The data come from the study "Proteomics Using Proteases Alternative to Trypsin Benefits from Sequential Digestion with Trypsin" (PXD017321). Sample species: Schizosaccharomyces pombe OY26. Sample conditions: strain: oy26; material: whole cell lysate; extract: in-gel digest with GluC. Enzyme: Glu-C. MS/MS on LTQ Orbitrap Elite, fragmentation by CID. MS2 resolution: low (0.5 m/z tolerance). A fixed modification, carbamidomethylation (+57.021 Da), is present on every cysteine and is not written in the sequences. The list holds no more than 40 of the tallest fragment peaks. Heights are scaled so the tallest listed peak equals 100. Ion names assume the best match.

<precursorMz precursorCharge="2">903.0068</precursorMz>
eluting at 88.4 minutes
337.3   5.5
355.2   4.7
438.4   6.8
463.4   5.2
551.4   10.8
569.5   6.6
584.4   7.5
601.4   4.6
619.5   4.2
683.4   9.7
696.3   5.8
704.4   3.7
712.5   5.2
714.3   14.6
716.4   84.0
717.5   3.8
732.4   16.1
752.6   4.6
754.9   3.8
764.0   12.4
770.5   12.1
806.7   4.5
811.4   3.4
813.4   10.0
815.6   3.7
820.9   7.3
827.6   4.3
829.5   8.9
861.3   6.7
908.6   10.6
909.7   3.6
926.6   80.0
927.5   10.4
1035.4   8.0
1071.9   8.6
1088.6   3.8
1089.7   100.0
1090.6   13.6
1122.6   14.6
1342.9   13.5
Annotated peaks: 463.4 (y4+) | 619.5 (y6+ +GV) | 716.4 (y7+ +P) | 1035.4 (y10+ +GVY) | 1122.6 (y11+ +S) | 683.4 (b6+) | 770.5 (b7+ +S) | 827.6 (b8+ +G) | 926.6 (b9+ +V) | 1089.7 (b10+ +Y) | 1342.9 (b13+ +PGV) | 829.5 (b16++ +TTI) | 601.4 (y6-H2O+) | 861.3 (y8-H2O+) | 752.6 (b7-H2O+) | 908.6 (b9-H2O+) | 764.0 (b15-H2O++) | 717.5 (y7+ isotope) | 909.7 (b9-H2O+ isotope) | 927.5 (b9+ isotope) | 1090.6 (b10+ isotope)
Possible sequences:
#1 ITQKVISGVYPGVTTIE - near certain, 99%
Modifications: none | Monoisotopic mass: 1803.9982 Da | Matched intensity: 76% | Cleavages seen: 8 of 16 | Source protein: Ribonucleoside-diphosphate reductase large chain (cdc22, P36602) | Organism: Schizosaccharomyces pombe | Observed mass: 1803.999 Da | Stretches of unproven order: I1-I6, G12-V13, T14-I16